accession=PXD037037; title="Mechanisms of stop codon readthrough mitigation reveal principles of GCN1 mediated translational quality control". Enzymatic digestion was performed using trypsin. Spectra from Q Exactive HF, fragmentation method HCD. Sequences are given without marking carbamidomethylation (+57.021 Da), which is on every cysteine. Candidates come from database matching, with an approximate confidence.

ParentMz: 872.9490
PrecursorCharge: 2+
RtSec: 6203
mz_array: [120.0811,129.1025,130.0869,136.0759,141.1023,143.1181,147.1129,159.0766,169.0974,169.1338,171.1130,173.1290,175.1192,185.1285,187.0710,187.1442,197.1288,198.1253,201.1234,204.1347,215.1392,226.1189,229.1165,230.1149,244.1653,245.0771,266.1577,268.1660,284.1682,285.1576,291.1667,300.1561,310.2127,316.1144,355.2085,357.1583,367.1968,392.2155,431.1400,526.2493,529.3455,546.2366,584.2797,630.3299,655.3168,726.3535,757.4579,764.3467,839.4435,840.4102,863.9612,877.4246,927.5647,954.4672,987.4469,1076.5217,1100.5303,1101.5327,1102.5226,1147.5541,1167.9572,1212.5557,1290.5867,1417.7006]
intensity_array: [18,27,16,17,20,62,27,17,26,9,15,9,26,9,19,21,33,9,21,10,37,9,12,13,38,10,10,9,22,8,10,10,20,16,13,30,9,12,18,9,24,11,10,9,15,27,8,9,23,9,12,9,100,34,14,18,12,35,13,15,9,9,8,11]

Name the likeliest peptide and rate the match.
* LTLSTQFN[Deamidated]LAANDAHK (0.98)

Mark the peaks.
- y1, 147.1129
- y2, 284.1682
- y3, 355.2085
- y5, 584.2797
- y6, 655.3168
- y7, 726.3535
- y8, 839.4435
- y9, 954.4672
- y10, 1101.5327
- b2, 215.1392
- y1-H2O, 129.1025
- y1-NH3, 130.0869
- y11-NH3, 1212.5557
- b2-H2O, 197.1288
- b3-H2O, 310.2127
- a2, 187.1442
- int(N[Deamidated]LA), 300.1561
- imm. F, 120.0811

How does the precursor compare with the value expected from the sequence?
We calculate m/z 872.9469, so the error is +2.5 ppm.

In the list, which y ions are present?
y1, y2, y3, y5, y6, y7, y8, y9 and y10.